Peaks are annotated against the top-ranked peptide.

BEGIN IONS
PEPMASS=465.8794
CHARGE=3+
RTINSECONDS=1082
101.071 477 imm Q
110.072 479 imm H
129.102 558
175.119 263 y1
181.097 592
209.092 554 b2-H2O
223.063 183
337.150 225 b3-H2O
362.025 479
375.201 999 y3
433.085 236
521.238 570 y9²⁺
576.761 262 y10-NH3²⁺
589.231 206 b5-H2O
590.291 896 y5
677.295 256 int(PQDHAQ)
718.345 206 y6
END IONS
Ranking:
1. EPQDHAQSQAER: very likely, 90%
Molecular formula: C55H86N20O23 | Mass error: -0.8 ppm | Matched intensity: 72% | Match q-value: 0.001 | Residues the ladder does not order: E1-Q3, D4-A6, S8-Q9, A10-E11

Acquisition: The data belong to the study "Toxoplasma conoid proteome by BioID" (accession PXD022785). The sample derives from Toxoplasma gondii RH. The peptides result from digestion with trypsin. MS used: Q Exactive.